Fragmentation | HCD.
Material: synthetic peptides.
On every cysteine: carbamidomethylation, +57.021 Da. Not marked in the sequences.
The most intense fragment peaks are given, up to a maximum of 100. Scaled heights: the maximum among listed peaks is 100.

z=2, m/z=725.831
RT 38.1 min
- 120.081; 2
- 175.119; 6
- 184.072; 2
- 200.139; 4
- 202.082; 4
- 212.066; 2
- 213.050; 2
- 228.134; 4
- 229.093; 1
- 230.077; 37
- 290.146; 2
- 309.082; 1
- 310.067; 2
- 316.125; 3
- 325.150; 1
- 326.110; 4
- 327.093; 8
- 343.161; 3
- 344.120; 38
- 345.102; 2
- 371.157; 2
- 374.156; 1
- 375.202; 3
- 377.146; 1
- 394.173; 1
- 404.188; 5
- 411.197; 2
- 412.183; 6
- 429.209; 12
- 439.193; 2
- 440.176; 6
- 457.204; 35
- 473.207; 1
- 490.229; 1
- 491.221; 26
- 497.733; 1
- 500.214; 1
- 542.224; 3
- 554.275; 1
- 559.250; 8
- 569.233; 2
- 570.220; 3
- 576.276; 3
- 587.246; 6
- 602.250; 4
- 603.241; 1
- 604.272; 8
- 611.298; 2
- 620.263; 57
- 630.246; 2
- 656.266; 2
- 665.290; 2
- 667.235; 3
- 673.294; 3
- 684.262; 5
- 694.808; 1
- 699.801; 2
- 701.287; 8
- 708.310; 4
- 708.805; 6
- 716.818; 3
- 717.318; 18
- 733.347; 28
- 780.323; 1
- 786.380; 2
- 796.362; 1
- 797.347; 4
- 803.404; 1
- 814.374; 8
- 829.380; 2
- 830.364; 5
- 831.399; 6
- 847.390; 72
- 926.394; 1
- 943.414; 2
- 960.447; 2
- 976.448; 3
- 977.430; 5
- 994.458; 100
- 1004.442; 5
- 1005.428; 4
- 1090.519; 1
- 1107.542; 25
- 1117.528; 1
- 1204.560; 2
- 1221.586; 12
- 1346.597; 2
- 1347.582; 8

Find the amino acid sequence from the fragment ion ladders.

Taking the precursor at m/z 725.831 with its charge of 2+, we get a neutral mass of 1449.647 Da.

The y ladder begins at 19.018 (water plus a proton) and is read from the C-terminus:
y1 175.119: +156.101 = R
y2 290.146: +115.027 = D
y3 404.188: +114.042 = N
y4 491.221: +87.033 = S
y5 620.263: +129.042 = E
y6 733.347: +113.084 = L/I
y7 847.390: +114.043 = N
y8 994.458: +147.068 = F
y9 1107.542: +113.084 = L/I
y10 1221.586: +114.044 = N
From the end of the y ladder to the whole peptide (MH+): 229.07 = possibly D + N

In the b series, reading runs from the N-terminus and begins at a proton (1.007):
b2 230.077: +229.070 = possibly D + N
b3 344.120: +114.043 = N
b4 457.204: +113.084 = L/I
b5 604.272: +147.068 = F
b7 831.399: +227.127 = possibly A + R, or L/I + N, or Q + V
b8 960.447: +129.048 = E

Result: [gap 229.070]NLFNLESNDR, incomplete where a mass is shown. L is written for L/I.

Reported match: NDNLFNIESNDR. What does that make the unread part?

229.070 = ND (calculated 229.070)
The whole peptide comes to 1449.648 Da, against 1449.647 measured.

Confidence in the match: 0.99
Ion assignments:
175.12	y1 +R
290.15	y2 +D
404.19	y3 +N
491.22	y4 +S
620.26	y5 +E
733.35	y6 +I
847.39	y7 +N
994.46	y8 +F
497.73	y8++
1107.54	y9 +L
554.28	y9++
1221.59	y10 +N
611.30	y10++
230.08	b2 +ND
344.12	b3 +N
457.20	b4 +L
604.27	b5 +F
831.40	b7 +NI
960.45	b8 +E
473.21	y4-H2O
602.25	y5-H2O
603.24	y5-NH3
829.38	y7-H2O
830.36	y7-NH3
976.45	y8-H2O
977.43	y8-NH3
1090.52	y9-NH3
1204.56	y10-NH3
212.07	b2-H2O
213.05	b2-NH3
326.11	b3-H2O
327.09	b3-NH3
439.19	b4-H2O
440.18	b4-NH3
587.25	b5-NH3
701.29	b6-NH3
814.37	b7-NH3
943.41	b8-NH3
202.08	a2
316.13	a3
429.21	a4
576.28	a5
803.40	a7
717.32	prec-NH3++
200.14	internal NL-CO
228.13	internal NL
343.16	internal DNL
375.20	internal NLF
490.23	internal DNLF
120.08	immonium F